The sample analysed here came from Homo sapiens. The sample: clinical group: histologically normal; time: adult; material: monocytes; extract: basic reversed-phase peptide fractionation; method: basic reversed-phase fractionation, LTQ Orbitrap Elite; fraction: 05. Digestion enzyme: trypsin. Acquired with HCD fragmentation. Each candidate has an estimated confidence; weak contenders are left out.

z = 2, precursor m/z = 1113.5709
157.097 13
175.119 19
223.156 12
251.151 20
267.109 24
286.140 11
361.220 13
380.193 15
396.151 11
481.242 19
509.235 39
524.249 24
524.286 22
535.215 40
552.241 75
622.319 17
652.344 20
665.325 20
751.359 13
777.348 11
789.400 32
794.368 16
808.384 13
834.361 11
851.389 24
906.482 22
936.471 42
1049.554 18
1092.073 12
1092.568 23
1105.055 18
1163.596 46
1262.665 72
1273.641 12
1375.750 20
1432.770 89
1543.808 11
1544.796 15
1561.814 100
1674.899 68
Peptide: (+43.01)-LEEHLEGIVNIFHQYSVR - 0.99
PTMs: carbamylation on the N-terminus; Formula: C100H152N28O30; Calculated mass: 2225.1229 Da; Precursor error: +1.9 ppm; Explained intensity: 85%; Backbone bonds with an ion: 16 of 17; Source protein: Protein S100-A12 (S100A12, P80511); Protein positions: 4-21; Species: Homo sapiens; Observed mass: 2225.127 Da; Residues the ladder does not order: S16-V17
What each peak is:
157.097 13 b1
175.119 19 y1
223.156 12 HL-28 internal
251.151 20 HL internal
267.109 24 EH internal
286.140 11 b2
361.220 13 y3
380.193 15 EHL internal
396.151 11 EEH internal
481.242 19 n/a
509.235 39 EEHL internal
524.249 24 a4
524.286 22 y4
535.215 40 n/a
552.241 75 b4
622.319 17 n/a
652.344 20 y5
665.325 20 b5
751.359 13 n/a
777.348 11 n/a
789.400 32 y6
794.368 16 b6
808.384 13 n/a
834.361 11 n/a
851.389 24 b7
906.482 22 y15^2+
936.471 42 y7
1049.554 18 y8
1092.073 12 n/a
1092.568 23 n/a
1105.055 18 p-17^2+
1163.596 46 y9
1262.665 72 y10
1273.641 12 b11-17
1375.750 20 y11
1432.770 89 y12
1543.808 11 y13-18
1544.796 15 y13-17
1561.814 100 y13
1674.899 68 y14